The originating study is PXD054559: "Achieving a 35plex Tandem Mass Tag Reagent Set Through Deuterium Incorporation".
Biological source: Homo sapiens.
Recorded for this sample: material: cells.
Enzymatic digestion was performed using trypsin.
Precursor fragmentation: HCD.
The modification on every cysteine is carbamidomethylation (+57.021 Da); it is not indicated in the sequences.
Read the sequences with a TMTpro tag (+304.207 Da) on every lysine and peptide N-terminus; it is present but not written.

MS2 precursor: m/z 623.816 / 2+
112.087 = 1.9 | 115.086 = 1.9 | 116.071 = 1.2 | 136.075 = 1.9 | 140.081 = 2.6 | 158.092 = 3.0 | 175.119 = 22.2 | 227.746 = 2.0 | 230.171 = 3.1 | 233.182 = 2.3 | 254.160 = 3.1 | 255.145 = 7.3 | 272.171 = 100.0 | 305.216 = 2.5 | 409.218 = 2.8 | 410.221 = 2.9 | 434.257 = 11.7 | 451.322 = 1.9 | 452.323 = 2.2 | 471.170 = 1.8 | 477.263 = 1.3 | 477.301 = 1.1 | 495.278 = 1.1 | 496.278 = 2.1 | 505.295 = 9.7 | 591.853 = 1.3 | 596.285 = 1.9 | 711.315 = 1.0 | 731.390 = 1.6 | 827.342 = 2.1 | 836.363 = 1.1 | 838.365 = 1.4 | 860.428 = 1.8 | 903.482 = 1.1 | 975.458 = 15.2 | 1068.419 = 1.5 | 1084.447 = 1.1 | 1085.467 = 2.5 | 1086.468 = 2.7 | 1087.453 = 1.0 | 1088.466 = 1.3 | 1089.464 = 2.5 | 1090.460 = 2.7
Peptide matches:
  EAPEEDPR (99%)
Monoisotopic mass: 1245.6162 Da
Intensity explained: 77%
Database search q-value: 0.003
Protein match: RNA-binding protein 12B (RBM12B, Q8IXT5)
Protein's organism: Homo sapiens
Fragment ions: Imm-R-NH3 112.087; y1-NH3 158.092; y1 175.119; y2-H2O 254.160; y2-NH3 255.145; y2 272.171; tag ion 305.216; b1 434.257; int(PEED) 471.170; a2 477.301; b2 505.295; b4 731.390; b5 860.428; b6 975.458